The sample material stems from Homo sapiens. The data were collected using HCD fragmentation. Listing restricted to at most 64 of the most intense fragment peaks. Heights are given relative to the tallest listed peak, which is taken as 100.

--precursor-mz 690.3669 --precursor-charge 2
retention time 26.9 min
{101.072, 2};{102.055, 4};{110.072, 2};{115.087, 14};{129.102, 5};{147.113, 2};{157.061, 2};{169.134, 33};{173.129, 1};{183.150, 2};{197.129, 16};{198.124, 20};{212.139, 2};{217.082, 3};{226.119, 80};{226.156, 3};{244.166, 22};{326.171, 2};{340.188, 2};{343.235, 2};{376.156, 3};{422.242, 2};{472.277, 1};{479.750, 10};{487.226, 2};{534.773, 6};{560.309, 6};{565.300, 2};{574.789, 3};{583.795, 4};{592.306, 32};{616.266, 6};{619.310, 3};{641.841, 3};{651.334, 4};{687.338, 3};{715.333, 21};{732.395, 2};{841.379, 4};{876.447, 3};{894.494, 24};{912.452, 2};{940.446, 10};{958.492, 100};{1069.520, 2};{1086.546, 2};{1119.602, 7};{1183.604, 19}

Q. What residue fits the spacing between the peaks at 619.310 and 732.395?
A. The spacing of 113.085 matches leucine or isoleucine (L/I), whose residue mass is 113.084.

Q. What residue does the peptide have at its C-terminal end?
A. The residue is lysine (K).

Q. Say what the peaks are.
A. 147.11 (y1), 244.17 (y2), 343.24 (y3), 472.28 (y4), 619.31 (y5), 732.40 (y6), 958.49 (y8), 479.75 (y8++), 1086.55 (y9), 1183.60 (y10), 592.31 (y10++), 641.84 (y11++), 197.13 (b2), 422.24 (b4), 129.10 (y1-H2O), 226.16 (y2-H2O), 894.49 (y8-CH4SO), 1069.52 (y9-NH3), 534.77 (y9-H2O++), 1119.60 (y10-CH4SO), 560.31 (y10-CH4SO++), 583.80 (y10-NH3++), 169.13 (a2), 198.12 (int(PQ-CO)), 226.12 (int(PQ)), 326.17 (int(EVP)), 340.19 (int(PEI)), 376.16 (int(M[Oxidation]EV)), 487.23 (int(PEIM[Oxidation])), 565.30 (int(PQPEI)), 616.27 (int(PEIM[Oxidation]E)), 715.33 (int(PEIM[Oxidation]EV)), 101.07 (immonium Q), 102.06 (immonium E)

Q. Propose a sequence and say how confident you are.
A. PVPQPEIM[Oxidation]EVPK
Conf.: 99%

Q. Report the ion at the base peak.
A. m/z 958.492 represents y8, namely the last 8 residues (PEIMEVPK), charge 1+.

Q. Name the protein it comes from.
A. Beta-casein (CSN2, P05814), residues 92 to 103.

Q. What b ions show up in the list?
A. b2 and b4.

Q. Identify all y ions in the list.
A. y1, y2, y3, y4, y5, y6, y8, y9, y10 and y11.